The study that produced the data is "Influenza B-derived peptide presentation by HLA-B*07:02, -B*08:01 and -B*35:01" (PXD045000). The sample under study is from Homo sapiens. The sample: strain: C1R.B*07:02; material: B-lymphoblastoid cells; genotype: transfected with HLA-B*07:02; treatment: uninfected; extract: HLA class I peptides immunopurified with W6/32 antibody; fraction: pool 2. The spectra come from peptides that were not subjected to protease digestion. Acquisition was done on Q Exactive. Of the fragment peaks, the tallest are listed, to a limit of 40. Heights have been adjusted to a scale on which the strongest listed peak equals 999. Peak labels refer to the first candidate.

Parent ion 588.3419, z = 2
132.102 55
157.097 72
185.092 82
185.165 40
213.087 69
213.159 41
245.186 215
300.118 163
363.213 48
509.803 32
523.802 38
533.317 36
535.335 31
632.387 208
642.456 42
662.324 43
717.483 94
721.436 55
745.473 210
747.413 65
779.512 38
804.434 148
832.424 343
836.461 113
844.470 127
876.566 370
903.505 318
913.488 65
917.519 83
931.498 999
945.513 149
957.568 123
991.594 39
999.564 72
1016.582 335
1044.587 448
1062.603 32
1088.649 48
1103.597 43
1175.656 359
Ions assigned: 132.102 y1 +L, 245.186 y2 +L, 642.456 y6, 779.512 y7 +H, 876.566 y8 +P, 991.594 y9 +D, 1088.649 y10 +P, 185.092 b2 +SP, 300.118 b3 +D, 662.324 b6 +PHK, 832.424 b8 +GL, 931.498 b9 +V, 1044.587 b10 +L, 913.488 b9-H2O, 157.097 a2, 804.434 a8, 903.505 a9, 1016.582 a10, 185.165 int LV-CO, 213.087 int PD, 213.159 int LV, 363.213 int PHK, 533.317 int PHKGL, 632.387 int PHKGLV
Peptide matches:
1) SPDPHKGLVLL	99%
Modifications: none | Chemical formula: C54H90N14O15 | Theoretical neutral mass: 1174.6710 Da | Bonds covered: 9 of 10 | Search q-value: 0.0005 | Observed mass: 1174.669 Da | Order not shown by the fragments: G7-L8